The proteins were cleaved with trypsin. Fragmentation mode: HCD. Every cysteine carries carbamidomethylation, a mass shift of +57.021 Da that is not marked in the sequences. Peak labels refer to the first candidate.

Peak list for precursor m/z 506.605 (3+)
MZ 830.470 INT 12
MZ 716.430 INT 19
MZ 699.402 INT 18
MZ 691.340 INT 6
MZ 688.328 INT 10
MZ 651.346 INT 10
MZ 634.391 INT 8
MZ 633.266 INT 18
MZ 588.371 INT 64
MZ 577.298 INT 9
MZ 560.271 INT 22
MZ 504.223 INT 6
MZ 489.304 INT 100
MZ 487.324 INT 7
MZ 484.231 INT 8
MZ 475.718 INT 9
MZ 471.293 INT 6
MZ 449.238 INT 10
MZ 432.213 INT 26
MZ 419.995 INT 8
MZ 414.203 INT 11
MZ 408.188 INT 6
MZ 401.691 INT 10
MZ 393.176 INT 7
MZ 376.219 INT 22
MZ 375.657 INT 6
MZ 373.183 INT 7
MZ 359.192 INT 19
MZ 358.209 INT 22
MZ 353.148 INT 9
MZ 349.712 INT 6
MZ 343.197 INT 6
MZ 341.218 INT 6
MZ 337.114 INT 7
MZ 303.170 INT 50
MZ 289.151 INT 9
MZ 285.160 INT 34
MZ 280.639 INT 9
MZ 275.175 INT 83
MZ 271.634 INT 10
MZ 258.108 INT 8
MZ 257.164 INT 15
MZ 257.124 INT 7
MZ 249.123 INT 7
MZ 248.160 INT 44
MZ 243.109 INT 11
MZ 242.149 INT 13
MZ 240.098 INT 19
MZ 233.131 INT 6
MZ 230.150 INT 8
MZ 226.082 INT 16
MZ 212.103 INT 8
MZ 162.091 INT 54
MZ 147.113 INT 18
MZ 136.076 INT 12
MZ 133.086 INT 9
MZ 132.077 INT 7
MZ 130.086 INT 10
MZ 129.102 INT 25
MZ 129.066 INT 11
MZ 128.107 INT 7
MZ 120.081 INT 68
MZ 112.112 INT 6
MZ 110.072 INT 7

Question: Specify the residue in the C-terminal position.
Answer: K = lysine.

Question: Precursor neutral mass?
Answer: 1516.793 Da, from (m/z − 1.00728) × 3.

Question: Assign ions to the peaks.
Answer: 147.113 [y1], 248.160 [y2], 376.219 [y3], 489.304 [y4], 588.371 [y5], 716.430 [y6], 830.470 [y7], 303.170 [b2], 432.213 [b3], 560.271 [b4], 688.328 [b5], 129.102 [y1-H2O], 130.086 [y1-NH3], 230.150 [y2-H2O], 358.209 [y3-H2O], 359.192 [y3-NH3], 471.293 [y4-H2O], 699.402 [y6-NH3], 349.712 [y6-H2O++], 285.160 [b2-H2O], 414.203 [b3-H2O], 162.091 [a1], 275.175 [a2], 240.098 [int EQ-H2O], 242.149 [int LQ], 243.109 [int QN], 257.124 [int QQ], 258.108 [int EQ], 341.218 [int QVL], 343.197 [int LQT], 120.081 [imm F]

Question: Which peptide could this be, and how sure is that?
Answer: (+42.01)-FLEQQNQVLQTK (firm, 99%)

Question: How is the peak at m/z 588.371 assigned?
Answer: The ion at m/z 588.371 is y5, corresponding to the last 5 residues (VLQTK), charge 1+.

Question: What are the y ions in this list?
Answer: y1, y2, y3, y4, y5, y6 and y7.

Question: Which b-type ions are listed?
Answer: b2, b3, b4 and b5.

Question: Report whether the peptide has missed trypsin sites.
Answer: No missed sites.